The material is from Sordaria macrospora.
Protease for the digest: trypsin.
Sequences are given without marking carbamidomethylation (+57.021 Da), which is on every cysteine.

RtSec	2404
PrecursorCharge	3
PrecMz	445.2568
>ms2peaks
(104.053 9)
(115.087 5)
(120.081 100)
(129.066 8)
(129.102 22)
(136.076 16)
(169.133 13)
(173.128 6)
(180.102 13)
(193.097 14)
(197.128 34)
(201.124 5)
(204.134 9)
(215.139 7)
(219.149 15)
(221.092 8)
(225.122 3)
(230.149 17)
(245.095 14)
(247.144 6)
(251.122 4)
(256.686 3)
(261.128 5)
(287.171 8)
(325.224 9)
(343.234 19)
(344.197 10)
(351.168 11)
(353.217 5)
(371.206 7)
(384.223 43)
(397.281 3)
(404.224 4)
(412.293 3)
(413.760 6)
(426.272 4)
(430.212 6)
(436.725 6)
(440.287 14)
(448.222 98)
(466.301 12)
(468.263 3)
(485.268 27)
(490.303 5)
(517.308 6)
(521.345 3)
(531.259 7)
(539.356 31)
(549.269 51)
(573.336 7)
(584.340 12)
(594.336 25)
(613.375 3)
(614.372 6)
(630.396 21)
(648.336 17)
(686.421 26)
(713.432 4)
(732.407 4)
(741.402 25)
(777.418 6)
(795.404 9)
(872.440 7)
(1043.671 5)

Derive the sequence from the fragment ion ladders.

The precursor's neutral mass is 1332.749 Da, given m/z 445.2568 and charge 3+.

Reading the y ions from the C-terminus, with water plus a proton (19.018) as the start:
y2 204.134: +185.116 = a gap that could be G + K
y3 351.168: +147.034 = M(+15.99)
y4 448.222: +97.054 = P
y5 549.269: +101.047 = T
y6 648.336: +99.067 = V
y7 795.404: +147.068 = F
Spacing between the final y ion and MH+: 538.35 = a gap (residues unknown)

b ions in order from the N-terminus, measured from a proton (1.007):
b2 230.149: +229.142 = a gap that could be K + T
b3 343.234: +113.085 = L/I
b4 440.287: +97.053 = P
b5 539.356: +99.069 = V
b6 686.421: +147.065 = F

Together the steps give [229.142]LPVFVTPM(+15.99)[185.116], with each open stretch written as its mass. L stands for leucine or isoleucine, which have the same mass.

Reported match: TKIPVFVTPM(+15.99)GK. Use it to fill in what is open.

The gap of 229.142 is TK, calculated 229.143.
The gap of 185.116 is GK, calculated 185.116.
The whole peptide comes to 1332.748 Da, against 1332.749 measured.

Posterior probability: 99%
Ions assigned: 120.081 = imm(F), 448.222 = y4+, 549.269 = y5+, 384.223 = y4-CH4SO+, 197.128 = int(PV), 539.356 = b5+, 485.268 = y5-CH4SO+, 686.421 = b6+, 129.102 = y1-H2O+, 343.234 = b3+, 230.149 = b2+, 648.336 = y6+, 219.149 = int(VF-CO), 245.095 = int(PM(+15.99)), 440.287 = b4+, 169.133 = int(PV-CO), 584.340 = y6-CH4SO+, 351.168 = y3+, 344.197 = int(PVF), 104.053 = imm(M), 325.224 = b3-H2O+, 204.134 = y2+, 795.404 = y7+, 287.171 = y3-CH4SO+, 531.259 = y5-H2O+, 247.144 = int(VF), 173.128 = int(VT-CO), 430.212 = y4-H2O+, 201.124 = int(VT), 412.293 = a4+, 521.345 = b5-H2O+